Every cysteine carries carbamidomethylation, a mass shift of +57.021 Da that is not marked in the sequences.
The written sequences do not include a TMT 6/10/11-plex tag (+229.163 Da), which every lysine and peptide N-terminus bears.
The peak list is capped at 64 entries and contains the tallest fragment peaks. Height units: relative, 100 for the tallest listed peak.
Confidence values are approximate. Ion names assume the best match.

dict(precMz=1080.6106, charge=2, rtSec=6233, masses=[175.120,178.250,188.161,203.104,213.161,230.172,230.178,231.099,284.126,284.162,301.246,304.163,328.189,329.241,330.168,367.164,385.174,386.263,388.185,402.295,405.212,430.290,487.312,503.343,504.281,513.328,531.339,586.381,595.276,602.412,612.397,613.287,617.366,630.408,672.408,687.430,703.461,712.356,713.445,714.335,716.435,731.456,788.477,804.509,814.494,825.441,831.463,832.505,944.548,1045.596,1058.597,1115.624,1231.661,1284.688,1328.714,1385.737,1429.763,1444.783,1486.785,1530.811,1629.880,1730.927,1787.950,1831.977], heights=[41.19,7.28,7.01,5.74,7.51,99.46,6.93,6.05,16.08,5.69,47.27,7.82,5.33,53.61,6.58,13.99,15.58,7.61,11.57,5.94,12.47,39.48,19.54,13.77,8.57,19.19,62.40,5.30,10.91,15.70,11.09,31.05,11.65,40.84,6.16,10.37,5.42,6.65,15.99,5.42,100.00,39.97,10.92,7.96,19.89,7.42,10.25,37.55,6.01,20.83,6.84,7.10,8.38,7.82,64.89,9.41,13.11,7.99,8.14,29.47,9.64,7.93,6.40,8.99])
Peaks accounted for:
* 175.120 = y1
* 304.163 = y2
* 405.212 = y3
* 504.281 = y4
* 617.366 = y5
* 716.435 = y6
* 831.463 = y7
* 944.548 = y8
* 1045.596 = y9
* 1231.661 = y11
* 1328.714 = y12
* 1429.763 = y13
* 1530.811 = y14
* 1629.880 = y15
* 1730.927 = y16
* 1831.977 = y17
* 329.241 = b1
* 430.290 = b2
* 531.339 = b3
* 630.408 = b4
* 731.456 = b5
* 832.505 = b6
* 1115.624 = b9
* 1444.783 = b12
* 388.185 = y3-NH3
* 513.328 = b3-H2O
* 612.397 = b4-H2O
* 713.445 = b5-H2O
* 814.494 = b6-H2O
* 301.246 = a1
* 402.295 = a2
* 503.343 = a3
* 602.412 = a4
* 703.461 = a5
* 804.509 = a6
* 203.104 = TT internal
* 213.161 = VL internal
* 231.099 = ET internal
* 284.126 = PGE internal
* 328.189 = IDV internal
* 330.168 = TID internal
* 385.174 = TPGE internal
* 613.287 = PGETID internal
* 230.172 = cleaved tag
What it could be:
  VTTVTTPGETIDVLVTER	confident, 99%
Modified residues: only the fixed ones; Molecular formula: C91[13C]4H163N22[15N]O33; Calculated monoisotopic mass: 2159.1888 Da; Cleavages seen: 16 of 17; Source protein: Citrate lyase alpha chain (Dhaf_4206, B8FTX1); Position in protein: 433-450; Protein's organism: Desulfitobacterium hafniense; Measured neutral mass: 2159.207 Da; Order not fixed by the main ion series: G8-E9

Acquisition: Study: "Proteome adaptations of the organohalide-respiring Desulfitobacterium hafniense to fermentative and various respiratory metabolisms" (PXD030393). The biological material was derived from Desulfitobacterium hafniense DCB-2. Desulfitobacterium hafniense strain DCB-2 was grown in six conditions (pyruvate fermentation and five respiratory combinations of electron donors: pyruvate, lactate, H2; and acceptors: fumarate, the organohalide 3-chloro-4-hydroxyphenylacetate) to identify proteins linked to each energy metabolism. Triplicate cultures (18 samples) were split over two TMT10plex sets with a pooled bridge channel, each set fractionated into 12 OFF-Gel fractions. Experimental condition: strain: DCB-2; material: cells; extract: OFF-Gel peptide fraction; fraction: 01. Proteolysis: trypsin. Instrument used: Orbitrap Fusion Lumos. Fragmentation used: HCD.